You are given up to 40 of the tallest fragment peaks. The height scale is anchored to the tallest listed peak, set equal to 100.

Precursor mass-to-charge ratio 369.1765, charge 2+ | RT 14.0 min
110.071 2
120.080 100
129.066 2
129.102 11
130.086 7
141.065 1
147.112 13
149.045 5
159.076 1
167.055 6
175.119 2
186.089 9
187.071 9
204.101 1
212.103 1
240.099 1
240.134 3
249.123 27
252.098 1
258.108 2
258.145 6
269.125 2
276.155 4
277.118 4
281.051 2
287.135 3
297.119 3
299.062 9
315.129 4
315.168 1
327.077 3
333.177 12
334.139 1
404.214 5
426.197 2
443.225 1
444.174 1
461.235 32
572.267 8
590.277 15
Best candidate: FEGAGEK
Est. probability: 0.99
Next best: none
Mods: none; Elemental formula: C32H48N8O12; Precursor mass error: -1.0 ppm; Intensity explained: 85%; Bonds covered: 6 of 6; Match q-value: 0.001; Residues the ladder does not order: none
Peak annotations:
110.071 2 unassigned
120.080 100 imm(F)
129.066 2 int. GA
129.102 11 y1-H2O
130.086 7 y1-NH3
141.065 1 unassigned
147.112 13 y1
149.045 5 unassigned
159.076 1 int. EG-CO
167.055 6 unassigned
175.119 2 unassigned
186.089 9 int. GAG
187.071 9 int. EG
204.101 1 unassigned
212.103 1 unassigned
240.099 1 int. EGA-H2O
240.134 3 unassigned
249.123 27 a2
252.098 1 unassigned
258.108 2 int. EGA
258.145 6 y2-H2O
269.125 2 unassigned
276.155 4 y2
277.118 4 b2
281.051 2 unassigned
287.135 3 unassigned
297.119 3 unassigned
299.062 9 unassigned
315.129 4 int. EGAG
315.168 1 y3-H2O
327.077 3 unassigned
333.177 12 y3
334.139 1 b3
404.214 5 y4
426.197 2 unassigned
443.225 1 y5-H2O
444.174 1 unassigned
461.235 32 y5
572.267 8 y6-H2O
590.277 15 y6

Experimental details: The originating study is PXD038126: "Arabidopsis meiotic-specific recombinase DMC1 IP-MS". Sample source (organism): Arabidopsis thaliana. Sample details: treatment: anti-FLAG immunoprecipitation. The enzyme used for digestion was trypsin. Spectra were acquired by HCD fragmentation; the instrument was Orbitrap Fusion Lumos.